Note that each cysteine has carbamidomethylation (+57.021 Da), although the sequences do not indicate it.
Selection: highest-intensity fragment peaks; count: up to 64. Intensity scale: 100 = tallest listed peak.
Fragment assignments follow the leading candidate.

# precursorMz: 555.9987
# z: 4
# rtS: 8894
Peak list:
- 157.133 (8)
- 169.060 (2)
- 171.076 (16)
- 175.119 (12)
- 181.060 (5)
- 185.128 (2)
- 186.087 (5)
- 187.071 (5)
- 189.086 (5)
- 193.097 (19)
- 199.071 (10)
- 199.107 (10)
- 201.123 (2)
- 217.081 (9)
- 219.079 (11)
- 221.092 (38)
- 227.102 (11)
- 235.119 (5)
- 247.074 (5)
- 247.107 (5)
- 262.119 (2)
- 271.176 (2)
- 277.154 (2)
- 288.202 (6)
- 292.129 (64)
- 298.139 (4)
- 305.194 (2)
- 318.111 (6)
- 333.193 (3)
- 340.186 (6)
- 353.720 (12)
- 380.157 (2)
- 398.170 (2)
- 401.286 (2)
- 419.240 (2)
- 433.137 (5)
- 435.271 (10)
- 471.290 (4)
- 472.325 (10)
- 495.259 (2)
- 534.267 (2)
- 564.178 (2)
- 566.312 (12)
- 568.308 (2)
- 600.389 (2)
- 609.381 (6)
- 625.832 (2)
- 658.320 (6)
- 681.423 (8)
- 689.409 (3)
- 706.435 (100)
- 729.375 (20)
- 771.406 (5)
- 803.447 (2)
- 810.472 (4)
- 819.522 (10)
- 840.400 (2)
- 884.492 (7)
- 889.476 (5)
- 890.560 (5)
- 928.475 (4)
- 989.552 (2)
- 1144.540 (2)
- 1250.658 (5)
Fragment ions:
175.119	y(1)
288.202	y(2)
435.271	y(3)
566.312	y(4)
729.375	y(5)
928.475	y(7)
1144.540	y(9)
247.074	b(2)
433.137	b(4)
564.178	b(5)
271.176	y(2)-NH3
840.400	y(6)-NH3
219.079	a(2)
Possible peptides:
1. DMGEMVTQGQTDAQYMFLR (99%)
Mods: none
Calculated mass: 2219.9650 Da
Mass error: +0.3 ppm
Matched intensity: 17%
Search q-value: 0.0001
From protein: Spectrin beta chain, non-erythrocytic 1 (Sptbn1, Q62261)
Protein positions: 1123-1141
Protein's organism: Mus musculus
Observed mass: 2219.966 Da

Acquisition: The sample under study is from Mus musculus. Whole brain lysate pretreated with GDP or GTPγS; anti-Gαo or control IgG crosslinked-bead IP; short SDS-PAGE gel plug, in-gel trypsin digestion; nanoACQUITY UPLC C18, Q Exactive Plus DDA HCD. The sample: material: whole brain lysate immunoprecipitate; treatment: control IgG IP; extract: gel plug in-gel tryptic digest. Proteolysis: trypsin. Mass spectrometer used: Q Exactive Plus.